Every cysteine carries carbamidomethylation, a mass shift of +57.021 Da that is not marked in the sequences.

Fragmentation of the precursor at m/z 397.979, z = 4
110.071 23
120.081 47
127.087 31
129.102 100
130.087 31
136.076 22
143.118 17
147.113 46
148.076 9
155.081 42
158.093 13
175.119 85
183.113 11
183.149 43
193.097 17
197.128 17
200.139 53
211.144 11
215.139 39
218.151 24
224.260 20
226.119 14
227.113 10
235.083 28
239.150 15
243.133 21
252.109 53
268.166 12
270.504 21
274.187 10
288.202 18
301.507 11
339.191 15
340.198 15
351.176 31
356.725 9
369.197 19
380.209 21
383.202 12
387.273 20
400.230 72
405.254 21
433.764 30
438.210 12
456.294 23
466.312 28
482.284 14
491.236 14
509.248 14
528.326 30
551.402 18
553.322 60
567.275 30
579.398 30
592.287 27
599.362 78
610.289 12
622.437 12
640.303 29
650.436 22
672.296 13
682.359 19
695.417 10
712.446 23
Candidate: NHVSATLGPIAKPQR, probability 99%
Molecular formula: C69H117N23O20; Intensity explained: 37%; Bonds covered: 12 of 14; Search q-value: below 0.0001
Peaks accounted for:
110.071 23 immonium H
120.081 47 n/a
127.087 31 n/a
129.102 100 n/a
130.087 31 n/a
136.076 22 n/a
143.118 17 n/a
147.113 46 n/a
148.076 9 n/a
155.081 42 n/a
158.093 13 y1-NH3
175.119 85 y1
183.113 11 n/a
183.149 43 n/a
193.097 17 n/a
197.128 17 n/a
200.139 53 n/a
211.144 11 n/a
215.139 39 n/a
218.151 24 n/a
224.260 20 n/a
226.119 14 n/a
227.113 10 n/a
235.083 28 b2-NH3
239.150 15 n/a
243.133 21 n/a
252.109 53 b2
268.166 12 int. LGP
270.504 21 y7 3+
274.187 10 n/a
288.202 18 n/a
301.507 11 n/a
339.191 15 n/a
340.198 15 n/a
351.176 31 b3
356.725 9 y6 2+
369.197 19 n/a
380.209 21 n/a
383.202 12 y3-NH3
387.273 20 n/a
400.230 72 y3
405.254 21 y7 2+
433.764 30 y8 2+
438.210 12 b4
456.294 23 n/a
466.312 28 n/a
482.284 14 n/a
491.236 14 b5-H2O
509.248 14 b5
528.326 30 y4
551.402 18 n/a
553.322 60 n/a
567.275 30 n/a
579.398 30 n/a
592.287 27 b6-H2O
599.362 78 y5
610.289 12 b6
622.437 12 n/a
640.303 29 n/a
650.436 22 n/a
672.296 13 n/a
682.359 19 n/a
695.417 10 y6-NH3
712.446 23 y6

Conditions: Source species: Streptomyces peucetius subsp. caesius. The protease used was trypsin. Instrument = Q Exactive HF; fragmentation = HCD.